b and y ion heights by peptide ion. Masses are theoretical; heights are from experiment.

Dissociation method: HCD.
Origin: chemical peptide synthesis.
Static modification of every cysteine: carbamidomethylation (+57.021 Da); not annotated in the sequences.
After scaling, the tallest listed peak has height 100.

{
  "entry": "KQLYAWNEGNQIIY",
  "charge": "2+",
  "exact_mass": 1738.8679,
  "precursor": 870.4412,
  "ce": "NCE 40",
  "ms2": [
  {"mz": 182.081, "intensity": 51, "assignment": "y_1"},
  {"mz": 257.161, "intensity": 41, "assignment": "b_2"},
  {"mz": 295.165, "intensity": 47, "assignment": "y_2"},
  {"mz": 370.245, "intensity": 73, "assignment": "b_3"},
  {"mz": 517.259, "intensity": 4, "assignment": "b_8++"},
  {"mz": 533.308, "intensity": 64, "assignment": "b_4"},
  {"mz": 602.791, "intensity": 9, "assignment": "b_10++"},
  {"mz": 604.345, "intensity": 100, "assignment": "b_5"},
  {"mz": 666.820, "intensity": 12, "assignment": "b_11++"},
  {"mz": 790.425, "intensity": 69, "assignment": "b_6"},
  {"mz": 904.468, "intensity": 33, "assignment": "b_7"},
  {"mz": 1033.510, "intensity": 20, "assignment": "b_8"},
  {"mz": 1090.532, "intensity": 20, "assignment": "b_9"},
  {"mz": 1204.575, "intensity": 18, "assignment": "b_10"},
  {"mz": 1332.633, "intensity": 8, "assignment": "b_11"}
]
}

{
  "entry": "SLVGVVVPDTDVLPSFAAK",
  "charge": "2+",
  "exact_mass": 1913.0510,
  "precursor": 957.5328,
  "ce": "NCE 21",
  "ms2": [
  {"mz": 147.113, "intensity": 1, "assignment": "y_1"},
  {"mz": 201.123, "intensity": 3, "assignment": "b_2"},
  {"mz": 218.150, "intensity": 1, "assignment": "y_2"},
  {"mz": 289.187, "intensity": 2, "assignment": "y_3"},
  {"mz": 300.192, "intensity": 2, "assignment": "b_3"},
  {"mz": 357.213, "intensity": 8, "assignment": "b_4"},
  {"mz": 456.282, "intensity": 26, "assignment": "b_5"},
  {"mz": 555.350, "intensity": 45, "assignment": "b_6"},
  {"mz": 620.340, "intensity": 14, "assignment": "y_6"},
  {"mz": 630.827, "intensity": 4, "assignment": "y_12++"},
  {"mz": 654.419, "intensity": 46, "assignment": "b_7"},
  {"mz": 680.361, "intensity": 3, "assignment": "y_13++"},
  {"mz": 733.424, "intensity": 3, "assignment": "y_7"},
  {"mz": 751.471, "intensity": 1, "assignment": "b_8"},
  {"mz": 779.430, "intensity": 1, "assignment": "y_15++"},
  {"mz": 807.940, "intensity": 3, "assignment": "y_16++"},
  {"mz": 832.493, "intensity": 1, "assignment": "y_8"},
  {"mz": 857.475, "intensity": 4, "assignment": "y_17++"},
  {"mz": 947.520, "intensity": 1, "assignment": "y_9"},
  {"mz": 967.546, "intensity": 1, "assignment": "b_10"},
  {"mz": 1048.567, "intensity": 1, "assignment": "y_10"},
  {"mz": 1163.594, "intensity": 2, "assignment": "y_11"},
  {"mz": 1181.641, "intensity": 1, "assignment": "b_12"},
  {"mz": 1260.647, "intensity": 100, "assignment": "y_12"},
  {"mz": 1294.725, "intensity": 3, "assignment": "b_13"},
  {"mz": 1359.715, "intensity": 26, "assignment": "y_13"},
  {"mz": 1458.784, "intensity": 18, "assignment": "y_14"},
  {"mz": 1557.852, "intensity": 1, "assignment": "y_15"},
  {"mz": 1614.874, "intensity": 2, "assignment": "y_16"},
  {"mz": 1625.879, "intensity": 1, "assignment": "b_16"}
]
}

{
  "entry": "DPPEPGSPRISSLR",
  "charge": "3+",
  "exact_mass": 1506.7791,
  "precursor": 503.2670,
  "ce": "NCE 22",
  "ms2": [
  {"mz": 175.119, "intensity": 1, "assignment": "y_1"},
  {"mz": 213.087, "intensity": 12, "assignment": "b_2"},
  {"mz": 310.140, "intensity": 1, "assignment": "b_3"},
  {"mz": 414.756, "intensity": 1, "assignment": "y_7++"},
  {"mz": 439.182, "intensity": 4, "assignment": "b_4"},
  {"mz": 486.783, "intensity": 1, "assignment": "y_9++"},
  {"mz": 535.309, "intensity": 25, "assignment": "y_10++"},
  {"mz": 599.831, "intensity": 6, "assignment": "y_11++"},
  {"mz": 648.357, "intensity": 100, "assignment": "y_12++"}
]
}

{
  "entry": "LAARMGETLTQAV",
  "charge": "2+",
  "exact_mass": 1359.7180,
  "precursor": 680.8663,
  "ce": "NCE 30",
  "ms2": [
  {"mz": 118.086, "intensity": 25, "assignment": "y_1"},
  {"mz": 185.128, "intensity": 14, "assignment": "b_2"},
  {"mz": 189.123, "intensity": 38, "assignment": "y_2"},
  {"mz": 317.182, "intensity": 21, "assignment": "y_3"},
  {"mz": 412.267, "intensity": 14, "assignment": "b_4"},
  {"mz": 415.713, "intensity": 26, "assignment": "b_8++"},
  {"mz": 418.230, "intensity": 12, "assignment": "y_4"},
  {"mz": 472.255, "intensity": 15, "assignment": "b_9++"},
  {"mz": 522.779, "intensity": 35, "assignment": "b_10++"},
  {"mz": 543.307, "intensity": 7, "assignment": "b_5"},
  {"mz": 586.808, "intensity": 23, "assignment": "b_11++"},
  {"mz": 600.329, "intensity": 7, "assignment": "b_6"},
  {"mz": 622.327, "intensity": 44, "assignment": "b_12++"},
  {"mz": 729.371, "intensity": 40, "assignment": "b_7"},
  {"mz": 830.419, "intensity": 61, "assignment": "b_8"},
  {"mz": 943.503, "intensity": 100, "assignment": "b_9"},
  {"mz": 1044.551, "intensity": 64, "assignment": "b_10"},
  {"mz": 1172.609, "intensity": 26, "assignment": "b_11"},
  {"mz": 1243.646, "intensity": 8, "assignment": "b_12"}
]
}

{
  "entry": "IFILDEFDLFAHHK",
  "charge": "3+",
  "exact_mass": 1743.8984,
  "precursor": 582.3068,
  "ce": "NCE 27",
  "ms2": [
  {"mz": 147.113, "intensity": 5, "assignment": "y_1"},
  {"mz": 261.160, "intensity": 50, "assignment": "b_2"},
  {"mz": 284.172, "intensity": 5, "assignment": "y_2"},
  {"mz": 374.244, "intensity": 5, "assignment": "b_3"},
  {"mz": 492.268, "intensity": 7, "assignment": "y_4"},
  {"mz": 572.283, "intensity": 7, "assignment": "y_9++"},
  {"mz": 629.796, "intensity": 21, "assignment": "y_10++"},
  {"mz": 639.336, "intensity": 8, "assignment": "y_5"},
  {"mz": 686.338, "intensity": 55, "assignment": "y_11++"},
  {"mz": 742.880, "intensity": 100, "assignment": "y_12++"},
  {"mz": 752.420, "intensity": 7, "assignment": "y_6"},
  {"mz": 816.414, "intensity": 49, "assignment": "y_13++"},
  {"mz": 867.447, "intensity": 7, "assignment": "y_7"},
  {"mz": 1014.516, "intensity": 7, "assignment": "y_8"},
  {"mz": 1258.585, "intensity": 6, "assignment": "y_10"}
]
}

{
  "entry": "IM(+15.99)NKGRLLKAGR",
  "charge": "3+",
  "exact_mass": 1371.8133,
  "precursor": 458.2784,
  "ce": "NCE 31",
  "ms2": [
  {"mz": 175.119, "intensity": 5, "assignment": "y_1"},
  {"mz": 261.127, "intensity": 6, "assignment": "b_2"},
  {"mz": 303.178, "intensity": 4, "assignment": "y_3"},
  {"mz": 329.224, "intensity": 1, "assignment": "y_6++"},
  {"mz": 358.697, "intensity": 3, "assignment": "b_6++"},
  {"mz": 415.239, "intensity": 3, "assignment": "b_7++"},
  {"mz": 431.272, "intensity": 18, "assignment": "y_4"},
  {"mz": 435.785, "intensity": 19, "assignment": "y_8++"},
  {"mz": 471.781, "intensity": 4, "assignment": "b_8++"},
  {"mz": 499.833, "intensity": 13, "assignment": "y_9++"},
  {"mz": 544.357, "intensity": 2, "assignment": "y_5"},
  {"mz": 556.854, "intensity": 100, "assignment": "y_10++"},
  {"mz": 630.372, "intensity": 38, "assignment": "y_11++"},
  {"mz": 657.441, "intensity": 3, "assignment": "y_6"}
]
}

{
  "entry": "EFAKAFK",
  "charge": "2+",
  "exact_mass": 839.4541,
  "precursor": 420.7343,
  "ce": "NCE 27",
  "ms2": [
  {"mz": 147.113, "intensity": 89, "assignment": "y_1"},
  {"mz": 247.160, "intensity": 7, "assignment": "y_4++"},
  {"mz": 277.118, "intensity": 19, "assignment": "b_2"},
  {"mz": 282.679, "intensity": 35, "assignment": "y_5++"},
  {"mz": 294.181, "intensity": 52, "assignment": "y_2"},
  {"mz": 348.155, "intensity": 3, "assignment": "b_3"},
  {"mz": 356.213, "intensity": 55, "assignment": "y_6++"},
  {"mz": 365.218, "intensity": 100, "assignment": "y_3"},
  {"mz": 493.313, "intensity": 38, "assignment": "y_4"},
  {"mz": 547.287, "intensity": 3, "assignment": "b_5"},
  {"mz": 564.350, "intensity": 93, "assignment": "y_5"},
  {"mz": 694.356, "intensity": 14, "assignment": "b_6"},
  {"mz": 711.419, "intensity": 12, "assignment": "y_6"}
]
}